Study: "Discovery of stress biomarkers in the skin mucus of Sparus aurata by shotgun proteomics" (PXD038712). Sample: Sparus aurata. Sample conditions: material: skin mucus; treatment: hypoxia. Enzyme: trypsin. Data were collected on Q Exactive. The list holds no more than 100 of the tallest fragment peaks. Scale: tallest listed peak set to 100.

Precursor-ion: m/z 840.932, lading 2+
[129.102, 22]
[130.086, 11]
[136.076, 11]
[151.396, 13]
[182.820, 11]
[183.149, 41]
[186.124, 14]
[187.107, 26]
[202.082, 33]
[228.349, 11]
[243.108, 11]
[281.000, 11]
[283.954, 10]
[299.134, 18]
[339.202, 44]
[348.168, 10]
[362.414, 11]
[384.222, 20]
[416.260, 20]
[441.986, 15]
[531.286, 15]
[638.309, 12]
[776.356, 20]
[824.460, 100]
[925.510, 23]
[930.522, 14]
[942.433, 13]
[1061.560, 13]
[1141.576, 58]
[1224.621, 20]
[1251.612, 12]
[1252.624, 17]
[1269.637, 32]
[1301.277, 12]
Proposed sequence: SNPIQSETPPVDQLR, confident
Modifications: none; Calculated monoisotopic mass: 1679.8479 Da; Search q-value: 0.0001; Observed mass: 1679.849 Da; Residues whose order the peaks leave open: S1-N2, S6-E7, P9-V11, Q13-R15
Peak labels: 824.460 y7 | 1141.576 y10 | 339.202 int PIQ | 202.082 b2 | 1269.637 y11 | 925.510 y8 | 416.260 y3 | 299.134 b3 | 1252.624 y11-NH3 | 531.286 y4